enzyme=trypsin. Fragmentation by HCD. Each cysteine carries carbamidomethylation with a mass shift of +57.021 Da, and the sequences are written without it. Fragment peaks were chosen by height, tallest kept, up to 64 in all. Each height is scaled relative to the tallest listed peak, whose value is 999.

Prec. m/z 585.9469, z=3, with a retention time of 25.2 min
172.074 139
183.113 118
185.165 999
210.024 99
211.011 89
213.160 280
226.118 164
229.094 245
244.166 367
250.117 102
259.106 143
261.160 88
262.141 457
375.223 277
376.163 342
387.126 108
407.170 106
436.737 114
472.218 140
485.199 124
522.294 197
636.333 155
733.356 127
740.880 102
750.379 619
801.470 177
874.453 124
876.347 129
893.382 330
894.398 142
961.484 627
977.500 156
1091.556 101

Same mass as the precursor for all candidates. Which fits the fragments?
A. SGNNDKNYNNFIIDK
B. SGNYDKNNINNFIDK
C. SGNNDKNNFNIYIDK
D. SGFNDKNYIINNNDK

Choice B (SGNYDKNNINNFIDK).

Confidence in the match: near certain, 99%
Annotated peaks: 259.106 b3; 262.141 y2; 375.223 y3; 376.163 internal-NNF; 472.218 internal-DKNN; 522.294 y4; 636.333 y5; 733.356 y6-NH3; 750.379 y6; 876.347 b8-NH3; 893.382 b8; 977.500 y8; 1091.556 y9